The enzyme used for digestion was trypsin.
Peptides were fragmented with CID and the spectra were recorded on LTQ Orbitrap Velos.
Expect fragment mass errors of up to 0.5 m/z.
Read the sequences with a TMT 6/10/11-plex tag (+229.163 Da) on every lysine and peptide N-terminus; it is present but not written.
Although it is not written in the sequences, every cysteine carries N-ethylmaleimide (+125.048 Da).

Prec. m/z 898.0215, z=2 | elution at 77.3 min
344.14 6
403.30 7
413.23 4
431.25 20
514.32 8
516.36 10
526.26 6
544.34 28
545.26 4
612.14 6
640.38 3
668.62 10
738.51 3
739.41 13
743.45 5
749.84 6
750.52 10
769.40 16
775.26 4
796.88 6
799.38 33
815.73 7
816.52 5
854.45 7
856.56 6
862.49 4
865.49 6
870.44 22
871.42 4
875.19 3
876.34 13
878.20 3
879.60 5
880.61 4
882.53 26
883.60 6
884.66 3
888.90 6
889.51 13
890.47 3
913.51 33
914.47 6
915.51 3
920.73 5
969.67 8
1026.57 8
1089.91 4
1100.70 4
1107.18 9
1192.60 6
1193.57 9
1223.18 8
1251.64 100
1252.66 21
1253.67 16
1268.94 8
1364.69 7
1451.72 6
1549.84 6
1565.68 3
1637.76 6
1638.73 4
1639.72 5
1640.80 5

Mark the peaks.
913.51: y8
1026.57: y9 +I
1251.64: y11 +PQ
1364.69: y12 +L
1451.72: y13 +S
344.14: b1 +N
431.25: b2 +S
544.34: b3 +L
769.40: b5 +PQ
882.53: b6 +I
1193.57: b9 +PTL
1549.84: b12 +NLE
799.38: y7-NH3
413.23: b2-H2O
526.26: b3-H2O
865.49: b6-NH3
403.30: a2
516.36: a3
854.45: a6
545.26: b3 isotope
883.60: b6 isotope
914.47: y8 isotope
1252.66: y11 isotope

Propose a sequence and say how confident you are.
NSLPQIPTLNLEAR
Match confidence: secure

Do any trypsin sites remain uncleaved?
No.